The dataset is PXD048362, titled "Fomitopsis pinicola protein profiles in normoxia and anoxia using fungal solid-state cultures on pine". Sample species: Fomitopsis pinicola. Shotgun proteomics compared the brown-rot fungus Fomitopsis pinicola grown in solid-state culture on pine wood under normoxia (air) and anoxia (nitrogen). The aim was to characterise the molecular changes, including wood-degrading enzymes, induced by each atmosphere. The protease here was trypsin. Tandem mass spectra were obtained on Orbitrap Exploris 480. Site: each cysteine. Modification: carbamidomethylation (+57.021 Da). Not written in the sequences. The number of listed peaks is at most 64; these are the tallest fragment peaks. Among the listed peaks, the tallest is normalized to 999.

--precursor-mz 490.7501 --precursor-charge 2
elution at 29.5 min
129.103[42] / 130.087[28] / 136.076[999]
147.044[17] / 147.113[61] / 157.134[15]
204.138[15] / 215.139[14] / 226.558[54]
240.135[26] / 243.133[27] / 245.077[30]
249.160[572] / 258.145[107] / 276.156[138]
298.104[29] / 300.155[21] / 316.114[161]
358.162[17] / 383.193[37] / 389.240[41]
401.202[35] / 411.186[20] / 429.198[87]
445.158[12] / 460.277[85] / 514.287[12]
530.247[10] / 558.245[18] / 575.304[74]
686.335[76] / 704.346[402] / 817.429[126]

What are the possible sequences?
YIEDAIEK - 99%

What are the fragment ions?
  129.103 y1-H2O
  130.087 y1-NH3
  136.076 Imm-Y
  147.113 y1
  215.139 int. IE-CO
  243.133 int. IE
  245.077 int. ED
  249.160 a2
  258.145 y2-H2O
  276.156 y2
  298.104 int. EDA-H2O
  300.155 int. DAI
  316.114 int. EDA
  358.162 int. IED
  389.240 y3
  429.198 int. IEDA
  460.277 y4
  575.304 y5
  686.335 y6-H2O
  704.346 y6
  817.429 y7